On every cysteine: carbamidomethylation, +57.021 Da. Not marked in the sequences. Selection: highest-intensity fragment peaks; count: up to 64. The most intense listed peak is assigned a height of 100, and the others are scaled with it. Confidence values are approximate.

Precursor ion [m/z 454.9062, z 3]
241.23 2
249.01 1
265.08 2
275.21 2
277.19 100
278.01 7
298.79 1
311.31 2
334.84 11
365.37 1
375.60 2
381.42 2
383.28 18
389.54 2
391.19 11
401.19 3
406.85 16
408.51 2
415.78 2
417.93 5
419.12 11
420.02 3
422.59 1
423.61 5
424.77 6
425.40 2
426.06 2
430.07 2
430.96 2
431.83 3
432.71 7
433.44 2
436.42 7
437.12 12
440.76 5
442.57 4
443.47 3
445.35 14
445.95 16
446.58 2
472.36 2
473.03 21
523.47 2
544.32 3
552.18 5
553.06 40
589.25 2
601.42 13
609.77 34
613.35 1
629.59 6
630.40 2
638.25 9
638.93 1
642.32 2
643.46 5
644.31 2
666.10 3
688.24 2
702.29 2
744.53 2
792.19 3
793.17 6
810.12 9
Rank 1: SGNCYLDIR(+6.02)PR(+6.02)
Probability: 0.99
Modified residues: a heavy SILAC label on R9 and a heavy SILAC label on R11; Calculated monoisotopic mass: 1361.6913 Da; Intensity explained: 56%; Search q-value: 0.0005; Protein match: Fibrillin-1 (Fbn1, Q61554)
Labelled peaks: 277.19 y4^2; 334.84 y5^2; 391.19 y6^2; 406.85 y9^3; 419.12 b4; 420.02 b4 13C; 473.03 y7^2; 553.06 y4 or y8^2; 609.77 y9^2; 638.25 y10^2; 792.19 b7-H2O; 810.12 b7

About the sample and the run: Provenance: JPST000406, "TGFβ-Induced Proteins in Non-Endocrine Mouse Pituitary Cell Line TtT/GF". The material is from Mus musculus. Sample conditions: strain: TtT/GF; material: cultured cells; silac mix: vehicle (light) and TGFβ (heavy); fraction: fraction 19. The proteins were cleaved with trypsin. These spectra were measured on LTQ Orbitrap. Fragment m/z values are accurate only to about 0.5.